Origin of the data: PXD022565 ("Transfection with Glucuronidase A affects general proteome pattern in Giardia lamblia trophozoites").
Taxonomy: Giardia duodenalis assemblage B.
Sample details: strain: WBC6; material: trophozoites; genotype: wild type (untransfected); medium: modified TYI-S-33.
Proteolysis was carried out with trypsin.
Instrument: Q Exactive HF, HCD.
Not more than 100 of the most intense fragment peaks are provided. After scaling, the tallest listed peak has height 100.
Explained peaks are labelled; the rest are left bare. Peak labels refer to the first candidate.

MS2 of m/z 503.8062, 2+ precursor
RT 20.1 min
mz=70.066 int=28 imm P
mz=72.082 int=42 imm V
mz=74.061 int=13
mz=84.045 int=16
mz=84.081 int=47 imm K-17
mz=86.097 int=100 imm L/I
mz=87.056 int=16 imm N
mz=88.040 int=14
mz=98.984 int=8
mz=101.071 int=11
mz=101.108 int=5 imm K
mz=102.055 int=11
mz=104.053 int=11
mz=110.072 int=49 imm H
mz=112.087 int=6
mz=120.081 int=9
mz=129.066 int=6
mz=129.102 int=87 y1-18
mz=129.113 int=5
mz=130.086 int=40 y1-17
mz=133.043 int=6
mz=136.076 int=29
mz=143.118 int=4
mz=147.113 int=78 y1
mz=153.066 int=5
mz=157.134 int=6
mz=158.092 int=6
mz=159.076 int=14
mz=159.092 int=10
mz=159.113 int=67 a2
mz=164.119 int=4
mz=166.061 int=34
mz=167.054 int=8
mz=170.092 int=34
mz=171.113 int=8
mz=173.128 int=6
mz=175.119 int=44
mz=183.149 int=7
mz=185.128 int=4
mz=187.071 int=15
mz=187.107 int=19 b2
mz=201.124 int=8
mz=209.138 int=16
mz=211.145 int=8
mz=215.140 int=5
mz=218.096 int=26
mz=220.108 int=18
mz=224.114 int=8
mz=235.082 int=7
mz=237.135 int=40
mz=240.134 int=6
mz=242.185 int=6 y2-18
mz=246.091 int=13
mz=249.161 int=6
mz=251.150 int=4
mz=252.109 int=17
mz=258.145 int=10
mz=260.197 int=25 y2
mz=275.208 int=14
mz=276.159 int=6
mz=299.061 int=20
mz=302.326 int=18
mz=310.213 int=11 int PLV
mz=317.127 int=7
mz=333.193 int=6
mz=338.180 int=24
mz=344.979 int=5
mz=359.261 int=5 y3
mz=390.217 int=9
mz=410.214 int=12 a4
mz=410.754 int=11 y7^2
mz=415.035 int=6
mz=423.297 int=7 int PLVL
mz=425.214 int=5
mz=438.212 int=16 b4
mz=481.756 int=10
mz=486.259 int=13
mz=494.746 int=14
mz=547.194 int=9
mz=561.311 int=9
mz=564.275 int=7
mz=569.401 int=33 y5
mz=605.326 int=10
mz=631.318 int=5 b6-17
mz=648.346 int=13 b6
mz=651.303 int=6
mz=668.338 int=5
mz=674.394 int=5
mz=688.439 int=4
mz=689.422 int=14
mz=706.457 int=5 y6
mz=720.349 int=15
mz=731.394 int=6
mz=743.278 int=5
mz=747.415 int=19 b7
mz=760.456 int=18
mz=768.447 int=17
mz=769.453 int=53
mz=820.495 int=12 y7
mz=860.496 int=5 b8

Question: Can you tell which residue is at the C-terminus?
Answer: Lysine, i.e. K.

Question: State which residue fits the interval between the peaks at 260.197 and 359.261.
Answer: Gap 99.064: valine (V), residue mass 99.068.

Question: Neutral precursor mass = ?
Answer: From (m/z − 1.00728) × 2 we get 1005.598 Da.

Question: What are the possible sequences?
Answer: SVNHPLVLK (0.99)

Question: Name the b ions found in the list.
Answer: b2, b4, b6, b7 and b8.